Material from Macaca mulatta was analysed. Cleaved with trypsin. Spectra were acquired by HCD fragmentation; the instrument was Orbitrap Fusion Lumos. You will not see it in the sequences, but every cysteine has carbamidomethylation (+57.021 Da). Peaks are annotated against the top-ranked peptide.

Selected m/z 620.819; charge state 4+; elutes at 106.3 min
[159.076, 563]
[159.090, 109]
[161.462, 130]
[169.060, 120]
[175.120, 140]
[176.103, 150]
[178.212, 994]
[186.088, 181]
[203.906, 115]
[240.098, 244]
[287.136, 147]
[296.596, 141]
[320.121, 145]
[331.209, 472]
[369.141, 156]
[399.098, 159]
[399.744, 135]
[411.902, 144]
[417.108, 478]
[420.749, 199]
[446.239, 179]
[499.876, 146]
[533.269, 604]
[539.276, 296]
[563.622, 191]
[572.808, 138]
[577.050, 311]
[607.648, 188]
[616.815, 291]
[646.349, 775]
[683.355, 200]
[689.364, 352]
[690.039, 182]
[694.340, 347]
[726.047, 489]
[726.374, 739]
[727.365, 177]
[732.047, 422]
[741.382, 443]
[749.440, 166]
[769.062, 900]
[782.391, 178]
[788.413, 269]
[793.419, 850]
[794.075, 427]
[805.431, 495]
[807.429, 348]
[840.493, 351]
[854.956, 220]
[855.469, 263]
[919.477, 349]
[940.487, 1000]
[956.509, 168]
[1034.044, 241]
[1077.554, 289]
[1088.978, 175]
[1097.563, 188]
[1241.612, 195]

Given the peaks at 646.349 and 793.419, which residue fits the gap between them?
The residue matching the gap of 147.070 is phenylalanine (F), residue mass 147.068.

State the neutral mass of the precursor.
Taking the proton mass 1.00728 off the m/z and then multiplying by 4 gives 2479.247 Da.

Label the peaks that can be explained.
y8	940.487
y7	793.419
y6	646.349
y5	533.269
b2	159.076
y14(2+)	805.431
y3	331.209
y13(2+)	741.382
y19(3+)	732.047
y18(3+)	689.364
y16(2+)	919.477
y9(2+)	539.276
y9	1077.554
y15(2+)	854.956
y19(2+)	1097.563
internal GQ	186.088
y4	446.239
b3	287.136
y1	175.120

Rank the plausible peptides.
TGQQEVEVKAAVYHFFISDGVR
Conf.: 0.99